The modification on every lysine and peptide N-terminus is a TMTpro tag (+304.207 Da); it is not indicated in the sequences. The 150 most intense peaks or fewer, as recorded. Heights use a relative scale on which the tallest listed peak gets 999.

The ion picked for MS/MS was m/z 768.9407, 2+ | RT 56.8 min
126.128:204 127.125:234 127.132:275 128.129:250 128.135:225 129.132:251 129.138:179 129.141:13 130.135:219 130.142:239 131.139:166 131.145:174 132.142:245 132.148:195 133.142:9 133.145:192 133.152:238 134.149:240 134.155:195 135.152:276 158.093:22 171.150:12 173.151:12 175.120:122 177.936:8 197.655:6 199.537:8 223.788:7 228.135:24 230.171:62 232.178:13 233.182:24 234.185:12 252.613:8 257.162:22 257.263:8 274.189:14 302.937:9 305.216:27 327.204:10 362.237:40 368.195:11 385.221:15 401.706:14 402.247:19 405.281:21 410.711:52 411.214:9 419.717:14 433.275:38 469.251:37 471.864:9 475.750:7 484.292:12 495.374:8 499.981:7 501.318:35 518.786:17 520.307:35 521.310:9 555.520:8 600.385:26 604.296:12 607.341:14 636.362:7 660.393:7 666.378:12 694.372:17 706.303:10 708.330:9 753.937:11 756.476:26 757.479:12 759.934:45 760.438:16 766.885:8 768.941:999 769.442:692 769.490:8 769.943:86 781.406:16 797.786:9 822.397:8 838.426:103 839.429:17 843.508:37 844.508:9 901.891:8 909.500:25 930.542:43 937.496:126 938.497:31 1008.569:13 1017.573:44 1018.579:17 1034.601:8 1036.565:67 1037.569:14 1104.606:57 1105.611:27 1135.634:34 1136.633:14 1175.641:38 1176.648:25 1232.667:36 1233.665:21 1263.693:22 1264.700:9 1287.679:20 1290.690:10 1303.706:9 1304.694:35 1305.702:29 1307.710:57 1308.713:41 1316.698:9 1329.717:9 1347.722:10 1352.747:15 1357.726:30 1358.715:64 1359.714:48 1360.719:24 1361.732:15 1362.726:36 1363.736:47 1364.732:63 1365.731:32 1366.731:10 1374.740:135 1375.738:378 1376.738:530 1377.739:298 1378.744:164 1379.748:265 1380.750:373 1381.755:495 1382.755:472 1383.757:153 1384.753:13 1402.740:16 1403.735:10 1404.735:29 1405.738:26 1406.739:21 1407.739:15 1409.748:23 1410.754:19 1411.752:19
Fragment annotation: [(175.120, "y1 +R"), (274.189, "y2 +V"), (402.247, "y3 +Q"), (501.318, "y4 +V"), (600.385, "y5 +V"), (756.476, "y7 +GV"), (843.508, "y8 +S"), (930.542, "y9 +S"), (1017.573, "y10 +S"), (1104.606, "y11 +S"), (1175.641, "y12 +A"), (362.237, "b1 +G"), (433.275, "b2 +A"), (520.307, "b3 +S"), (607.341, "b4 +S"), (694.372, "b5 +S"), (781.406, "b6 +S"), (838.426, "b7 +G"), (937.496, "b8 +V"), (1036.565, "b9 +V"), (1135.634, "b10 +V"), (1263.693, "b11 +Q"), (158.093, "y1-NH3"), (257.162, "y2-NH3"), (385.221, "y3-NH3"), (484.292, "y4-NH3"), (405.281, "a2"), (666.378, "a5"), (909.500, "a8"), (1008.569, "a9"), (759.934, "parent-H2O++"), (768.941, "parent++"), (327.204, "VVQ internal"), (305.216, "intact tag"), (126.128, "reporter"), (127.125, "reporter"), (127.132, "reporter"), (128.129, "reporter"), (128.135, "reporter"), (129.132, "reporter"), (129.138, "reporter"), (129.141, "reporter"), (130.135, "reporter"), (130.142, "reporter"), (131.139, "reporter"), (131.145, "reporter"), (132.142, "reporter"), (132.148, "reporter"), (133.142, "reporter"), (133.145, "reporter"), (133.152, "reporter"), (134.149, "reporter"), (134.155, "reporter"), (135.152, "reporter"), (521.310, "b3 M+1"), (757.479, "y7 M+1"), (760.438, "parent-H2O++ M+1"), (769.442, "parent++ M+1"), (769.943, "parent++ M+2"), (839.429, "b7 M+1"), (844.508, "y8 M+1"), (938.497, "b8 M+1"), (1018.579, "y10 M+1"), (1037.569, "b9 M+1"), (1105.611, "y11 M+1"), (1136.633, "b10 M+1"), (1176.648, "y12 M+1"), (1264.700, "b11 M+1")]
Proposed peptide: GASSSSGVVVQVR
ID confidence: very strong, 99%
Not ruled out: n/a
PTMs: only the fixed ones
Elemental formula: C58[13C]7H114N18[15N]2O22
Precursor mass error: +5.0 ppm
Backbone bonds with an ion: 12 of 12
Species: Mus musculus
Measured neutral mass: 1535.867 Da
Order not shown by the fragments: none

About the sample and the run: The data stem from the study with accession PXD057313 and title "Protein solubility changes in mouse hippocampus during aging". Sample from Mus musculus. Recorded for this sample: run type: fraction series; material: hippocampus; fraction: 34. Protease: trypsin. Instrument and fragmentation method: Orbitrap Exploris 480, HCD.